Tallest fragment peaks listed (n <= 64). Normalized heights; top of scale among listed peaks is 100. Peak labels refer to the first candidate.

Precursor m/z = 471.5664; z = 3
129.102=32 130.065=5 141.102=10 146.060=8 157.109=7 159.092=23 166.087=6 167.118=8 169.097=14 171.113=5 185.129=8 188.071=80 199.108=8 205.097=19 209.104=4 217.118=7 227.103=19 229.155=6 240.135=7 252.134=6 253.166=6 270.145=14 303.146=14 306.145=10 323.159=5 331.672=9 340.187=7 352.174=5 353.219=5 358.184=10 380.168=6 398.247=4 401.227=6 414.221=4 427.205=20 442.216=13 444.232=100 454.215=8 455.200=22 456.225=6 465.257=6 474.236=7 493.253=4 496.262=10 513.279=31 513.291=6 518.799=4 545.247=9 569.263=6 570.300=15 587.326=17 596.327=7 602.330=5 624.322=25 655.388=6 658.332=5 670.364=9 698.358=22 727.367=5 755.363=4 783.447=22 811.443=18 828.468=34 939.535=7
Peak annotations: 166.087 y1; 303.146 y2; 545.247 y5; 658.332 y6; 169.097 b2; 496.262 b5; 624.322 b6; 755.363 b7; 141.102 a2; 596.327 a6; 727.367 a7
Proposed peptides:
1. APRGNQMLGNAHF (prob. 90%)
Modified residues: none | Monoisotopic mass: 1411.6779 Da | Error: -0.4 ppm | Cleavages seen: 7 of 12 | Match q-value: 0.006 | Precursor neutral mass: 1411.677 Da

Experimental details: The sample derives from Caenorhabditis elegans. Recorded for this sample: strain: syp-4::ha(ie29); gfp::cosa-1(meIs8); genotype: HA-tagged SYP-4, GFP-tagged COSA-1; material: meiotic nuclei from germline; time: young adult (48 hours after L1); medium: peptone-enriched nematode growth medium with E. coli OP50; treatment: bait: anti-HA antibody (SYP-4::HA); extract: anti-HA immunoprecipitation, in-gel digestion. For digestion, chymotrypsin was used.